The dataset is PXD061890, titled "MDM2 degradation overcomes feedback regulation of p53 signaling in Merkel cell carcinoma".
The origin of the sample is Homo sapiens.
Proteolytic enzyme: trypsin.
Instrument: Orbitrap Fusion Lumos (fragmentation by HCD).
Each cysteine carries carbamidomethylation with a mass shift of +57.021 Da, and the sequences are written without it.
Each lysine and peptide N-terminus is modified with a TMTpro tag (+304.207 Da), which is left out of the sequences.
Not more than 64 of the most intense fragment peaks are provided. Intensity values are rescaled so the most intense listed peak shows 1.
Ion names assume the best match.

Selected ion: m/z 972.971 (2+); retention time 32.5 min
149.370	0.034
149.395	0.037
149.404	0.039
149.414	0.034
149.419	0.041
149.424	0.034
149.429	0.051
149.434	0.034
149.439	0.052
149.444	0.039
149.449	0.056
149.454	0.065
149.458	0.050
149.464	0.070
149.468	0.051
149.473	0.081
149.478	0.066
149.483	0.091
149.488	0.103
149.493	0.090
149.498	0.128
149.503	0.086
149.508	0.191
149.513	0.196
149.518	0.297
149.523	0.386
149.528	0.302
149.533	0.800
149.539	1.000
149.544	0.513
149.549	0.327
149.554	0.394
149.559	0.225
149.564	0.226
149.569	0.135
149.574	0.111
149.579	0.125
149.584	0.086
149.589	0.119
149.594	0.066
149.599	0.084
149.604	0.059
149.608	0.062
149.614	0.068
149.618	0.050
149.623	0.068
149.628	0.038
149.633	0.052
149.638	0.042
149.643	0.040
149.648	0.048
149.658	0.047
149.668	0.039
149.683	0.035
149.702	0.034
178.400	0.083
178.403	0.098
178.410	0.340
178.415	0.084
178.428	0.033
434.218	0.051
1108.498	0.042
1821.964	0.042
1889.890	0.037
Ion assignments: y(3) at 434.218; y(8) at 1108.498
Match: QFQEHFQFDVCR
Confidence: 0.60
Alternative assignments: other - 0.40
Precursor neutral mass: 1943.927 Da